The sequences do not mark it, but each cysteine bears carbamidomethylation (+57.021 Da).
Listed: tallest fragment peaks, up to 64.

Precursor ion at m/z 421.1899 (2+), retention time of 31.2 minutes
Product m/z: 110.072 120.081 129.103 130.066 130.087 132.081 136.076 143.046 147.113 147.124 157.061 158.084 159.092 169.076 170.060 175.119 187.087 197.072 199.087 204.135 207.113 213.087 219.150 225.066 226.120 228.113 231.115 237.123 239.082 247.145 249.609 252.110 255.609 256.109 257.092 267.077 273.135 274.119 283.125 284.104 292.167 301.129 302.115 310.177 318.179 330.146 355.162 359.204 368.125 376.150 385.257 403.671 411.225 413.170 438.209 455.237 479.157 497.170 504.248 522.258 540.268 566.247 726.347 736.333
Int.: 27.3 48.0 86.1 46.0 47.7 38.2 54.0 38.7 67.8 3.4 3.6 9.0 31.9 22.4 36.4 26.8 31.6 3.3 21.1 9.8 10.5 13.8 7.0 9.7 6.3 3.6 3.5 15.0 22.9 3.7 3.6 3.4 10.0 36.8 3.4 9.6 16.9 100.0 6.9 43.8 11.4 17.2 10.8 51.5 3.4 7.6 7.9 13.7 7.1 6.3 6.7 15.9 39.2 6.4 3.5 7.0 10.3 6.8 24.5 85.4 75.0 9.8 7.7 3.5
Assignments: y(1) = 147.11, y(2) = 310.18, y(3) = 411.23, y(4) = 540.27, y(5) = 726.35, b(2) = 302.12, y(1)-H2O = 129.10, y(1)-NH3 = 130.09, y(2)-H2O = 292.17, y(4)-H2O = 522.26, y(5)-NH3 2+ = 355.16, b(2)-H2O = 284.10, a(2) = 274.12, imm Y = 136.08, imm W = 159.09
Best candidate: N[Deamidated]WETYK (prob. 0.99)
PTMs: deamidation on N1
Chemical formula: C39H52N8O13
Theoretical neutral mass: 840.3654 Da
Share of listed intensity explained: 51%
Bond coverage: 5 of 5
Protein: Angiopoietin-related protein 2 (ANGPTL2, Q9UKU9)
Protein positions: 332-337
Organism: Homo sapiens
Order not shown by the fragments: none

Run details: The material is from Homo sapiens. Protease: trypsin. Fragment ions were generated by HCD.